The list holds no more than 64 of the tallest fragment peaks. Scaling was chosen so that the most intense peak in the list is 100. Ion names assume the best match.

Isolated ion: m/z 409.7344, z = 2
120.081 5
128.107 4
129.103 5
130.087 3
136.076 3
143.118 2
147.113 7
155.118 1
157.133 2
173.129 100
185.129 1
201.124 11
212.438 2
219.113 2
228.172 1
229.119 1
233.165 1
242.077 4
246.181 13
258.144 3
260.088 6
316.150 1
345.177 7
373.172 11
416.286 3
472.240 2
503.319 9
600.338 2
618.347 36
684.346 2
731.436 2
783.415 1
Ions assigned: 147.113 -> y1, 246.181 -> y2, 416.286 -> y4, 503.319 -> y5, 618.347 -> y6, 731.436 -> y7, 201.124 -> b2, 316.150 -> b3, 129.103 -> y1-18, 130.087 -> y1-17, 228.172 -> y2-18, 600.338 -> y6-18, 173.129 -> a2, 229.119 -> int(LN(+0.98)), 242.077 -> int(N(+0.98)SG-18), 258.144 -> int(SGI), 260.088 -> int(N(+0.98)SG), 373.172 -> int(LN(+0.98)SG)
Top hit: SLN(+0.98)SGIVK
Confidence: 99%
Formula: C35H63N9O13 | Share of listed intensity explained: 86% | Cleavages seen: 6 of 7 | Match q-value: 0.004 | Protein: Pyruvate kinase (pyk, P80885) | Location: 439-446 | Species: Bacillus subtilis | Order taken from the database: G5-I6

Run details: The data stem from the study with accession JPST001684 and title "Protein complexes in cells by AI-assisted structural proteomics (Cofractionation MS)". The sample under study is from Bacillus subtilis subsp. subtilis str. 168. Peptides were generated by digestion with trypsin. Run on Q Exactive.